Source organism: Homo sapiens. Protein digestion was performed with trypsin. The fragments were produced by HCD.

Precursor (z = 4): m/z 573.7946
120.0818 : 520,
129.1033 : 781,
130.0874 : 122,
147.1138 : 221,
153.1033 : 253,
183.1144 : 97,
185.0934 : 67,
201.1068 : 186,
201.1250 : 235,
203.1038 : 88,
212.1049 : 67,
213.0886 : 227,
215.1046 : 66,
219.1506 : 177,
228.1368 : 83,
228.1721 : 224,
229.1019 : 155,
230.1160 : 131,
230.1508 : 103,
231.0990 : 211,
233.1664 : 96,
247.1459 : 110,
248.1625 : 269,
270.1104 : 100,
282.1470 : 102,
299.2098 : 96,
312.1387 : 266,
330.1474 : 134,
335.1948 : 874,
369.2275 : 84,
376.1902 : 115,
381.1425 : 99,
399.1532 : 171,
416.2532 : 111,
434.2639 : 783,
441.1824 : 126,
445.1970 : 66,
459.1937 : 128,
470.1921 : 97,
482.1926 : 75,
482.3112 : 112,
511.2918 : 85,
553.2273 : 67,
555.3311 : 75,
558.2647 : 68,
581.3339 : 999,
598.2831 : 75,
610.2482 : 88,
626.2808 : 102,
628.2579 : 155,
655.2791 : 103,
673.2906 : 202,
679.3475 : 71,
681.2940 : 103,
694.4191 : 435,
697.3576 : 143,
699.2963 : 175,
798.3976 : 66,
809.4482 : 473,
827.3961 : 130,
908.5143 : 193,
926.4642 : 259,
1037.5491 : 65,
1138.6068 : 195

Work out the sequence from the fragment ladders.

In neutral form, the 4+ precursor at m/z 573.7946 has a mass of 2291.149 Da.

Here is the y series, read from the C-terminus and starting from water plus a proton (19.018):
y1 147.1138: +128.0960 = K
y2 248.1625: +101.0487 = T
y3 335.1948: +87.0323 = S
y4 434.2639: +99.0691 = V
y5 581.3339: +147.0700 = F
y6 694.4191: +113.0852 = L/I
y7 809.4482: +115.0291 = D
y8 908.5143: +99.0661 = V
y9 1037.5491: +129.0348 = E
y10 1138.6068: +101.0577 = T
Step from the final y ion to the whole peptide (MH+): 1153.55 = an open gap

b ladder, starting at 1.007 for a proton, read from the N-terminus:
b2 228.1721: +227.1648 = maybe K + V; order not shown
b3 299.2098: +71.0377 = A
b5 511.2918: +212.0820 = maybe D + P; order not shown
b(n) 697.3576: +186.0658 = maybe W, or A + D, or E + G; order not shown
b(n) 798.3976: +101.0400 = T
b(n) 926.4642: +128.0666 = Q

Across the two ladders, b 926.4642 to the complement of y 1138.6068: 228.09 = maybe D + L/I, or E + V, or M + P, or N + N; order not shown

Reading, N- to C-terminus: <gap 227.1648>A<gap 212.0820><gap 186.0658>TQ<gap 228.09>TEVDLFVSTK (unresolved stretches are given as masses). I and L are not distinguished.

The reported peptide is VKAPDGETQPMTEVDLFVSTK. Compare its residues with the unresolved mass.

The gap of 227.1648 is VK, calculated 227.163.
The gap of 212.0820 is PD, calculated 212.080.
The gap of 186.0658 is GE, calculated 186.064.
The gap of 228.09 is PM, calculated 228.093.
The peptide's calculated mass is 2291.136 Da.

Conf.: 0.99
Peak annotations: y5 at 581.3339 | y3 at 335.1948 | y4 at 434.2639 | y1-H2O at 129.1033 | Imm-F at 120.0818 | y7 at 809.4482 | y6 at 694.4191 | y2 at 248.1625 | b9 at 926.4642 | PD internal at 213.0886 | b2 at 228.1721 | y1 at 147.1138 | ET internal at 231.0990 | PMTEVD internal at 673.2906 | y10 at 1138.6068 | y8 at 908.5143 | PM-CO internal at 201.1068 | PDGE internal at 399.1532 | PDGETQ internal at 628.2579 | PM internal at 229.1019 | b7 at 697.3576 | TQ internal at 230.1160 | PMTE internal at 459.1937 | y1-NH3 at 130.0874 | DLF internal at 376.1902 | y4-H2O at 416.2532 | b5-H2O++ at 247.1459 | y2-H2O at 230.1508 | PDG internal at 270.1104 | b3 at 299.2098 | ET-CO internal at 203.1038 | b5 at 511.2918 | b7-H2O at 679.3475 | PMTEV internal at 558.2647 | TQ-H2O internal at 212.1049 | PD-CO internal at 185.0934 | b8 at 798.3976 | TEVD internal at 445.1970 | VD internal at 215.1046 | y9 at 1037.5491